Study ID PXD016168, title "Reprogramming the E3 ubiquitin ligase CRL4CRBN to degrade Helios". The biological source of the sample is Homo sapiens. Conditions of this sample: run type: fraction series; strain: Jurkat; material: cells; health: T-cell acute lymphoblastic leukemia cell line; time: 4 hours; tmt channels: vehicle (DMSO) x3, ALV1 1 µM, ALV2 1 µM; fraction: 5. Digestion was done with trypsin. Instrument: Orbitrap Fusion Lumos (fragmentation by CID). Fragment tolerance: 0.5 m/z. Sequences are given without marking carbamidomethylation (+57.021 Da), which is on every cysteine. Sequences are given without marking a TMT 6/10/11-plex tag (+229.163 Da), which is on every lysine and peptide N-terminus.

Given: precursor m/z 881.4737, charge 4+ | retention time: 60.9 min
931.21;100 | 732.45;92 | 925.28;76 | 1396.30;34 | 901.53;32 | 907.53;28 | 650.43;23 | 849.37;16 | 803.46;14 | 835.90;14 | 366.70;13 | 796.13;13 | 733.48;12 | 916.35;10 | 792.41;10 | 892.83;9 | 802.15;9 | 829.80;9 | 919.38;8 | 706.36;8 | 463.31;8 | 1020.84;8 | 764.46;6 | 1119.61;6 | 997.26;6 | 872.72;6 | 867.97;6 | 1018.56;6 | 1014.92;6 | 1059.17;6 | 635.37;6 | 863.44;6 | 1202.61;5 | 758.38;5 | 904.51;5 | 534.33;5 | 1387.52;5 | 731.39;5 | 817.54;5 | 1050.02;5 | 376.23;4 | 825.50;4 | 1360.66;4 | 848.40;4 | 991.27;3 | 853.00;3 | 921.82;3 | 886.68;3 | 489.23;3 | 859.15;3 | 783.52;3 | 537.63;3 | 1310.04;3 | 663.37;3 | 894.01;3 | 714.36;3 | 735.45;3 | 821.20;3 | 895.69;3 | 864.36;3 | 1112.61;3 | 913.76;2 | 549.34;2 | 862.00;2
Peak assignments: {"y_5²⁺": 366.70, "y_1": 376.23, "y_2": 463.31, "y_3": 534.33, "y_4": 635.37, "b_10²⁺": 650.43, "b_19³⁺": 706.36, "y_5-H2O": 714.36, "y_5": 732.45, "y_5 iso1": 733.48, "b_5": 783.52, "b_22³⁺": 802.15, "y_6": 803.46, "b_23³⁺": 835.90, "y_24³⁺": 849.37, "b_6-NH3": 863.44, "b_6-NH3 iso1": 864.36, "y_7": 904.51, "b_25³⁺": 907.53, "b_26³⁺": 931.21, "y_8": 1018.56, "b_19²⁺": 1059.17, "y_21²⁺": 1112.61, "y_9": 1119.61, "b_22²⁺": 1202.61, "b_25²⁺": 1360.66, "b_26²⁺": 1396.30}
Suggested sequence: NRPSVPPPPQPPGVHSAGDSSLTNTAPTASK
Reliability: very high, 99%
Not ruled out: none close
Theoretical neutral mass: 3521.8632 Da | Share of listed intensity explained: 60% | Cleavages seen: 13 of 30 | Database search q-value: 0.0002 | Protein match: Rho GTPase-activating protein 17 (ARHGAP17, Q68EM7) | Protein positions: 805-835 | Organism: Homo sapiens